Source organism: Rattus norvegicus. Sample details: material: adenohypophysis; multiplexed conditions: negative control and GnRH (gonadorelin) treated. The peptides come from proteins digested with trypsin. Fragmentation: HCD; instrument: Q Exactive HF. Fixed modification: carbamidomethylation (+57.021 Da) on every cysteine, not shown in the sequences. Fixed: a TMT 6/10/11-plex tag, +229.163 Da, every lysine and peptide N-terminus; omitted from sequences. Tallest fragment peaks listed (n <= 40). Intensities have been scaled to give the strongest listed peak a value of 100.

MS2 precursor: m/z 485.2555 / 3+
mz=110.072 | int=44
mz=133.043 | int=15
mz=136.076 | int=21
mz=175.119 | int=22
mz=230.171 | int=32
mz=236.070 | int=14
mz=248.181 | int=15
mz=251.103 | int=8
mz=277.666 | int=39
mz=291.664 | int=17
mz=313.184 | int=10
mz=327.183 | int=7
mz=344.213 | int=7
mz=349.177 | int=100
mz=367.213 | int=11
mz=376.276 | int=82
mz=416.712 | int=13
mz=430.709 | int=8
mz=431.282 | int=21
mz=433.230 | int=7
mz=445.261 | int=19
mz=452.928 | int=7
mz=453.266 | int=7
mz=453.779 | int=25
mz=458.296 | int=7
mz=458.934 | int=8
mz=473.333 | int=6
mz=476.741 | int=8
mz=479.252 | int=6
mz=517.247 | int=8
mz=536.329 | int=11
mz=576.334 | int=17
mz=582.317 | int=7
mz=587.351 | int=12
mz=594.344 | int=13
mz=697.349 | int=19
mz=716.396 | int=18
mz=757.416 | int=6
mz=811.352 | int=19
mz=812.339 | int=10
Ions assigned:
imm. H	110.072
imm. Y	136.076
tag ion	230.171
b(3)++	291.664
b(1)	344.213
b(4)++	349.177
y(1)	376.276
b(5)++	430.709
b(2)	445.261
precursor-H2O+++	479.252
y(2)-H2O	576.334
b(3)	582.317
y(2)	594.344
b(4)	697.349
y(3)	757.416
Proposed sequence: NTHDYW[Dioxidation]K
Confidence: 0.90
PTMs: dioxidation on W6 | Elemental formula: C60[13C]8H98N14[15N]2O19 | Precursor error: +3.0 ppm | Explained intensity: 55% | Bond coverage: 6 of 6 | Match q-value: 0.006 | Protein match: inorganic diphosphatase (Ppa1, Q499R7) | Location: 264-270 | Organism: Rattus norvegicus | Order not fixed by the main ion series: none